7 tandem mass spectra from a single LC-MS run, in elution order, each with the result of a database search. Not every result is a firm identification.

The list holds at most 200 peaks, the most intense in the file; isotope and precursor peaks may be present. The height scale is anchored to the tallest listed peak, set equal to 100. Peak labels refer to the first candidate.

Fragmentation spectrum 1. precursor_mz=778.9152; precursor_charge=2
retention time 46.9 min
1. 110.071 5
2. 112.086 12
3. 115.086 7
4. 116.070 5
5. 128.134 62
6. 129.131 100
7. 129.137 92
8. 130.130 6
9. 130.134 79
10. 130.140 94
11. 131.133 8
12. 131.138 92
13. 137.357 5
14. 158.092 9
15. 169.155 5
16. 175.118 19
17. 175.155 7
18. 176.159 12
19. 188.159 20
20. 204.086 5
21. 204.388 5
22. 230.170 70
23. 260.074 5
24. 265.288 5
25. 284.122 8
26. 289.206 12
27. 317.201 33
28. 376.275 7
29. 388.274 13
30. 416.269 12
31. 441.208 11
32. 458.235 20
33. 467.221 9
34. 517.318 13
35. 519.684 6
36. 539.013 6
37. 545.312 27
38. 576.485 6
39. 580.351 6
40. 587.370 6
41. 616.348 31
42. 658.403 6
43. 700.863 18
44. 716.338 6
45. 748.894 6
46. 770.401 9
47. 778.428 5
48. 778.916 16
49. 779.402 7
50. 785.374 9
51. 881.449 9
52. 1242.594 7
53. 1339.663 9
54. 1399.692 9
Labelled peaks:
| m/z | ion |
|---|---|
| 175.118 | y1 |
| 458.235 | y4 |
| 317.201 | b1 |
| 416.269 | b2 |
| 545.312 | b3 |
| 616.348 | b4 |
| 158.092 | y1-NH3 |
| 441.208 | y4-NH3 |
| 289.206 | a1 |
| 388.274 | a2 |
| 517.318 | a3 |
| 770.401 | p-NH3 2+ |
| 778.916 | p 2+ |
| 284.122 | int PGE |
| 112.086 | imm(R-NH3) |
| 230.170 | tag ion |
| 128.134 | reporter ion |
| 129.131 | reporter ion |
| 129.137 | reporter ion |
| 130.130 | reporter ion |
| 130.134 | reporter ion |
| 130.140 | reporter ion |
| 131.133 | reporter ion |
| 131.138 | reporter ion |
Candidate: (+229.16)-SVEAPTERPGER
Match probability: 85%
Alternative assignments: none of these [15%]
Modifications: a TMT 6/10/11-plex tag on the N-terminus | Precursor mass error: +0.1 ppm | Intensity explained: 79% | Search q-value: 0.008 | Observed mass: 1555.816 Da | Order not fixed by the main ion series: P5-R8, P9-E11

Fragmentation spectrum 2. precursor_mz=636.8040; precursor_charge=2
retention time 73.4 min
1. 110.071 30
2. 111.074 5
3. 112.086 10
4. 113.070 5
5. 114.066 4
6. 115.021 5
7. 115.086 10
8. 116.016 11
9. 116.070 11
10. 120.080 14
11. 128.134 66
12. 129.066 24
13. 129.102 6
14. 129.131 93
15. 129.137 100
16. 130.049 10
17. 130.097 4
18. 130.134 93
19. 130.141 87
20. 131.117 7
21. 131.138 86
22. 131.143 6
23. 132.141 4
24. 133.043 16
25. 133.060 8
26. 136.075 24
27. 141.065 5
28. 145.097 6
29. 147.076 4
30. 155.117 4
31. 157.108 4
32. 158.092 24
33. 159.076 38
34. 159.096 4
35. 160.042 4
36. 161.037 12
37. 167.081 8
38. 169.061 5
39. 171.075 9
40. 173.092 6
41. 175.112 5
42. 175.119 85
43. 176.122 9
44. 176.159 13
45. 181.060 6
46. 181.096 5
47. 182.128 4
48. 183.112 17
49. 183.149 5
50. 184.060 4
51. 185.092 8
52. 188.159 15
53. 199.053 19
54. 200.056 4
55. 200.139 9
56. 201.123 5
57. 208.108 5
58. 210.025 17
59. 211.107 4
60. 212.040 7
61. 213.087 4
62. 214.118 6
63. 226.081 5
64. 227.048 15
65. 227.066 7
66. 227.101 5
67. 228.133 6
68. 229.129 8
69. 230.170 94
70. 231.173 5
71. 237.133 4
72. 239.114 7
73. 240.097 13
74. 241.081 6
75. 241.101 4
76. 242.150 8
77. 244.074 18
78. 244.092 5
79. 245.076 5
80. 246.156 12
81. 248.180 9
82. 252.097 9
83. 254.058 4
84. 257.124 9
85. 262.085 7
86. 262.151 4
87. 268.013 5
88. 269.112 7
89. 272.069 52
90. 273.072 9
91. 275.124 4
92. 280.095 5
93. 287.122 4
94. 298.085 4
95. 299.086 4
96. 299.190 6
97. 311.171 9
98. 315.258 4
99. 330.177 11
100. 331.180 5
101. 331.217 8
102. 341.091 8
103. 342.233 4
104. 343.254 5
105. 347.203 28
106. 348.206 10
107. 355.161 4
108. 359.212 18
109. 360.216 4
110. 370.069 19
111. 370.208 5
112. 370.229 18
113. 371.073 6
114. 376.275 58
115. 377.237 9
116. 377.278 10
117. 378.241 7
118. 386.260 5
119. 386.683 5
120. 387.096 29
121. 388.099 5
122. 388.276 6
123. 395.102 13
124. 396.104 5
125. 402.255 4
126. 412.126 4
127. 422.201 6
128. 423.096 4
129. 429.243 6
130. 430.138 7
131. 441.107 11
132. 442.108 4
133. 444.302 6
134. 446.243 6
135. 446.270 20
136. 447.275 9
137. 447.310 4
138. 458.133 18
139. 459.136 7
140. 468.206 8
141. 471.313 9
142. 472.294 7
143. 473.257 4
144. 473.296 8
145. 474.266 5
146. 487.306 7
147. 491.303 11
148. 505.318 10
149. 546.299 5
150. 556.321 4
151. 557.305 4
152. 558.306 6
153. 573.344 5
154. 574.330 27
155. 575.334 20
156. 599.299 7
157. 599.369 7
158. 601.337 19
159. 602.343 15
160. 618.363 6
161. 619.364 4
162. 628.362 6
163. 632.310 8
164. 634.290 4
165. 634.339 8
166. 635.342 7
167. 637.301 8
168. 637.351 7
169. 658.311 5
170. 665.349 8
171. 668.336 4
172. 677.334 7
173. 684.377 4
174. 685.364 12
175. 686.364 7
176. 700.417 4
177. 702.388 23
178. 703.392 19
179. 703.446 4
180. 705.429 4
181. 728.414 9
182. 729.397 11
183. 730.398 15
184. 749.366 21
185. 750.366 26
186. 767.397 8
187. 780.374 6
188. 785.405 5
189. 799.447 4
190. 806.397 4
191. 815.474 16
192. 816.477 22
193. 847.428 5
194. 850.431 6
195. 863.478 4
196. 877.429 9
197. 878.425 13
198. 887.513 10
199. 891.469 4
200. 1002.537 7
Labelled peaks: no ion series assigned
Candidate: unassigned
Observed mass: 1271.593 Da

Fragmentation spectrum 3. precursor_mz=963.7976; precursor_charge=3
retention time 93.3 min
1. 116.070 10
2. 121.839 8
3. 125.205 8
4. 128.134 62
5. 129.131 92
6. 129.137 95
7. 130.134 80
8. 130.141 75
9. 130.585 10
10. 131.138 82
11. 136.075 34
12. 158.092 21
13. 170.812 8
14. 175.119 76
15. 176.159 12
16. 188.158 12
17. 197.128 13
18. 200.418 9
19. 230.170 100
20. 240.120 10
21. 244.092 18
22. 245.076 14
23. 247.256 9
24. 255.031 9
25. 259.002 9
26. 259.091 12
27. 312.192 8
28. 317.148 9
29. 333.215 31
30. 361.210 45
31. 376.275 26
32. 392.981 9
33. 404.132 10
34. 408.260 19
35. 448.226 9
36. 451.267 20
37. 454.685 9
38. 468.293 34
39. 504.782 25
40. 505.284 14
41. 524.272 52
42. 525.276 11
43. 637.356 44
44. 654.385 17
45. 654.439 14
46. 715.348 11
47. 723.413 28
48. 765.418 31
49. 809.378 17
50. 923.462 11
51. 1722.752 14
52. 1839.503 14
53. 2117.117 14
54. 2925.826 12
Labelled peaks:
| m/z | ion |
|---|---|
| 175.119 | y1 |
| 468.293 | y4 |
| 723.413 | y7 |
| 504.782 | y9 2+ |
| 361.210 | b1 |
| 524.272 | b2 |
| 637.356 | b3 |
| 765.418 | b4 |
| 158.092 | y1-NH3 |
| 451.267 | y4-NH3 |
| 333.215 | a1 |
| 197.128 | int PV |
| 244.092 | int QD |
| 245.076 | int DE |
| 259.091 | int EE |
| 136.075 | imm(Y) |
| 230.170 | tag ion |
| 128.134 | reporter ion |
| 129.131 | reporter ion |
| 129.137 | reporter ion |
| 130.134 | reporter ion |
| 130.141 | reporter ion |
| 131.138 | reporter ion |
| 505.284 | y9 2+ 13C |
| 525.276 | b2 13C |
Candidate: (+229.16)-MYLQQDELEEEEDERGPTPPVR
Match probability: 90%
Modifications: a TMT 6/10/11-plex tag on the N-terminus | Precursor mass error: +0.3 ppm | Intensity explained: 77% | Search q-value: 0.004 | Observed mass: 2888.371 Da | Order not fixed by the main ion series: Q5-D13, E14-R15, G16-T18, P19-V21

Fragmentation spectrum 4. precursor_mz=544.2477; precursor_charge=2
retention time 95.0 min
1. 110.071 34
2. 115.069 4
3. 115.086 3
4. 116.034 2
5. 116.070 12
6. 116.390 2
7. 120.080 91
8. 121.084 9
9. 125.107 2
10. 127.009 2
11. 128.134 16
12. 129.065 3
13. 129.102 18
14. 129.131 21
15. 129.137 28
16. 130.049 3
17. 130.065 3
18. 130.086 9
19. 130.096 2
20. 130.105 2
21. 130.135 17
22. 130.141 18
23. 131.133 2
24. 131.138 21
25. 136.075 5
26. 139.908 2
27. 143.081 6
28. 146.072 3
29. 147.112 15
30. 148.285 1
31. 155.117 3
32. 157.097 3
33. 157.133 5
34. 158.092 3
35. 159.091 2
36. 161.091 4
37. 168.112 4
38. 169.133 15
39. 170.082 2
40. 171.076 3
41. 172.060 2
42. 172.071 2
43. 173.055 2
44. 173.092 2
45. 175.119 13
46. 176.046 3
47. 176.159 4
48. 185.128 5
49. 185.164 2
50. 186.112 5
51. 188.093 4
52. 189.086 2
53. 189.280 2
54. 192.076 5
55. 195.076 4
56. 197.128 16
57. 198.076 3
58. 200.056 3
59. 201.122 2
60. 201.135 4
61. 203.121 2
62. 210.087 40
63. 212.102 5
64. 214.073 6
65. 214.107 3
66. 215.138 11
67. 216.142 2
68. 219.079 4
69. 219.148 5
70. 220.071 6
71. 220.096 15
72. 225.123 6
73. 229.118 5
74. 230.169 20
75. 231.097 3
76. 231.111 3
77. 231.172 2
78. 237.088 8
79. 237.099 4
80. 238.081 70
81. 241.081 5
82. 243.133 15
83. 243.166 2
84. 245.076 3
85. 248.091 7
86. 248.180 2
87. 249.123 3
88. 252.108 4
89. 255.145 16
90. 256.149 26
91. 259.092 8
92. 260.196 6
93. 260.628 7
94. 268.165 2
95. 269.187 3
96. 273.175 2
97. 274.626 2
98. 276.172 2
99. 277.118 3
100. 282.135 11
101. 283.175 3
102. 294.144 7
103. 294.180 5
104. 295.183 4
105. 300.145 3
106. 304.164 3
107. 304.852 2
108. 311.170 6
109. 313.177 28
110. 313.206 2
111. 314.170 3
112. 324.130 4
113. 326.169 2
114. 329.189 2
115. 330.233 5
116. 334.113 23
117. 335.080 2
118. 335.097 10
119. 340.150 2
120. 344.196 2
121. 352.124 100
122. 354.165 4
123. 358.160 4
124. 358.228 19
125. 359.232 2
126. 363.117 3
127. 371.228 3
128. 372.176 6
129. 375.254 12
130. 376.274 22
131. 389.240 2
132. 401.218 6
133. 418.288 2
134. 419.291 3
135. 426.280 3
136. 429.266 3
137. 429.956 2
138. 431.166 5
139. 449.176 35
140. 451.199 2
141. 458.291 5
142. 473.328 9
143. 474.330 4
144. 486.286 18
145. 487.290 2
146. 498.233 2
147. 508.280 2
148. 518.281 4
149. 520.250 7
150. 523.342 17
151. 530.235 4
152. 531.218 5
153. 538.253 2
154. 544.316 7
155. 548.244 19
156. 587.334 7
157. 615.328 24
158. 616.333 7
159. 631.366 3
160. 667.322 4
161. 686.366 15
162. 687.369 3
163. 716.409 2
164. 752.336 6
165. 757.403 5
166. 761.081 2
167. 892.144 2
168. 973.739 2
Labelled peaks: no ion series assigned
Candidate: none found
Observed mass: 1086.481 Da

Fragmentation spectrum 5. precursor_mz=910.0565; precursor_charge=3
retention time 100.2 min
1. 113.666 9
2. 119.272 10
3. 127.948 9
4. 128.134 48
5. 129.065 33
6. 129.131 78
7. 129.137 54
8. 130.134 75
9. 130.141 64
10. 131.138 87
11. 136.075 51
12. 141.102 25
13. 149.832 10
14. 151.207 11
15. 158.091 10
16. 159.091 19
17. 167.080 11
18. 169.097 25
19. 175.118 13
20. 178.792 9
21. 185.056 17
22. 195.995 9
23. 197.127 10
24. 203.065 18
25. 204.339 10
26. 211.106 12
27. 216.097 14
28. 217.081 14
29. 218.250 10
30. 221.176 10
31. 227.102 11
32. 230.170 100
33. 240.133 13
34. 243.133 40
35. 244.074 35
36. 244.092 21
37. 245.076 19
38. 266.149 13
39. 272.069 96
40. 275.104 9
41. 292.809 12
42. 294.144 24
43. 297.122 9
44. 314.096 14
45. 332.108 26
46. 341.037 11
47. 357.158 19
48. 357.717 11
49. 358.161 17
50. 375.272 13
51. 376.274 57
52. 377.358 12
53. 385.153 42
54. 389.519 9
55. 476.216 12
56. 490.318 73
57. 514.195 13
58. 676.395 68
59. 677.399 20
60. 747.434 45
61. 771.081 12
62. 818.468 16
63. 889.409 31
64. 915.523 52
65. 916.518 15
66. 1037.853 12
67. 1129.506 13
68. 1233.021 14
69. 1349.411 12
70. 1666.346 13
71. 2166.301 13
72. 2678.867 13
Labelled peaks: no ion series assigned
Candidate: no reliable match
Observed mass: 2727.148 Da

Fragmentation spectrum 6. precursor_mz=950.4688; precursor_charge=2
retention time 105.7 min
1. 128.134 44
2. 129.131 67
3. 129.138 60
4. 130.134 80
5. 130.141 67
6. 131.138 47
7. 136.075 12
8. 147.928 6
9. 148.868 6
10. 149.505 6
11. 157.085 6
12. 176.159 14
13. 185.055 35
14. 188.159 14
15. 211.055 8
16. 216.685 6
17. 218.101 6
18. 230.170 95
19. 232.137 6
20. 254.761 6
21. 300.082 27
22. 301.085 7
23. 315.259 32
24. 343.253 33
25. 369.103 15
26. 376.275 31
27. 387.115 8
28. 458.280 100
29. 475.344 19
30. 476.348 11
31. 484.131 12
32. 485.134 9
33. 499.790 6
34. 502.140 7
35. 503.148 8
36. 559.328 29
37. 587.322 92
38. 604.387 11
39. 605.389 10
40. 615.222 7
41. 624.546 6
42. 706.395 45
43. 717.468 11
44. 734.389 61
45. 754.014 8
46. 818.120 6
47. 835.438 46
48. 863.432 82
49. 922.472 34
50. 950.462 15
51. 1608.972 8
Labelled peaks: no ion series assigned
Candidate: no peptide assigned
Observed mass: 1898.923 Da

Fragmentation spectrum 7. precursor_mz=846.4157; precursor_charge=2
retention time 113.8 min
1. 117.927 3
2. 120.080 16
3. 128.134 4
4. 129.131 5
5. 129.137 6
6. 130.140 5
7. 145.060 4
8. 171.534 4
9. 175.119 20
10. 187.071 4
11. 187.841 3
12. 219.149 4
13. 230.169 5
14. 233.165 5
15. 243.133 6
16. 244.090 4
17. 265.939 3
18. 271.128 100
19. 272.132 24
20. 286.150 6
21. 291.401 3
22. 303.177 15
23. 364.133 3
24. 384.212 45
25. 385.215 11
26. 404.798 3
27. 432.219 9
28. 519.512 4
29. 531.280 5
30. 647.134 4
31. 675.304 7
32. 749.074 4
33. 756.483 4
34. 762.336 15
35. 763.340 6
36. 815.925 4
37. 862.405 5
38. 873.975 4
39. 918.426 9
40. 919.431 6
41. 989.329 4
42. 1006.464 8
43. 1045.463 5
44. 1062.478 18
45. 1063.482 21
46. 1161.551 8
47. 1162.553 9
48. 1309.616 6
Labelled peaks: no ion series assigned
Candidate: not identified
Observed mass: 1690.817 Da

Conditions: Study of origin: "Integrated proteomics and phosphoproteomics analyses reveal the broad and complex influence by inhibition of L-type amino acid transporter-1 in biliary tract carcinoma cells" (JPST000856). Organism of origin: Homo sapiens. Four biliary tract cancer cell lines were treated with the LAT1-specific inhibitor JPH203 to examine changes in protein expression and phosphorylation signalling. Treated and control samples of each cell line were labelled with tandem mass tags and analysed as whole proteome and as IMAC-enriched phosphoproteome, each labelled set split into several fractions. The protease here was trypsin. Instrument of acquisition: Q Exactive.